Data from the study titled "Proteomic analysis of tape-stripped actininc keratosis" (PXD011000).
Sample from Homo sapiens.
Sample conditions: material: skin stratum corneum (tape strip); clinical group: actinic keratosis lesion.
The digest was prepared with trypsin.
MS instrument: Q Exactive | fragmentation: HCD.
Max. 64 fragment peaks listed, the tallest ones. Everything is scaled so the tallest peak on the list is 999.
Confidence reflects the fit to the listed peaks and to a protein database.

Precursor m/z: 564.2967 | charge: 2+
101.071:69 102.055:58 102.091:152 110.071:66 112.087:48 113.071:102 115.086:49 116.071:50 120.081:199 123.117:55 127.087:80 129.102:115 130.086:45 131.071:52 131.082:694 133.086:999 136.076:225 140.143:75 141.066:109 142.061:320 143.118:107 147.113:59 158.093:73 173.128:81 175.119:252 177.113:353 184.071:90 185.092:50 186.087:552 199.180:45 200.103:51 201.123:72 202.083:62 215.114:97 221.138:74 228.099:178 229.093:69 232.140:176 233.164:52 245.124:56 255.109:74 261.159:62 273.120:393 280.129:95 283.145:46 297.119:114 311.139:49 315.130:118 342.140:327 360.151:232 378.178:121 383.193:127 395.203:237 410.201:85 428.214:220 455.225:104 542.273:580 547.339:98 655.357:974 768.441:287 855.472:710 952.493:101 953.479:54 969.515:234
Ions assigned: {"175.119": "y_1", "232.140": "y_2", "395.203": "y_3", "542.273": "y_4", "655.357": "y_5", "768.441": "y_6", "855.472": "y_7", "969.515": "y_8", "273.120": "b_2", "360.151": "b_3", "953.479": "b_8", "158.093": "y_1-NH3", "215.114": "y_2-NH3", "378.178": "y_3-NH3", "952.493": "y_8-NH3", "255.109": "b_2-H2O", "342.140": "b_3-H2O", "455.225": "b_4-H2O", "131.082": "a_1", "245.124": "a_2", "173.128": "SI-CO internal", "184.071": "NS-H2O internal", "201.123": "SI internal", "202.083": "NS internal", "233.164": "LF-CO internal", "261.159": "LF internal", "283.145": "FY-CO internal", "311.139": "FY internal", "112.087": "imm. R-NH3", "120.081": "imm. F", "136.076": "imm. Y"}
Ranking:
  (cam)-TNSILFYGR [fairly high]
Molecular formula: C51H78N14O15 | Calculated monoisotopic mass: 1126.5771 Da | Mass error: +1.5 ppm | Bond coverage: 8 of 8 | Precursor neutral mass: 1126.579 Da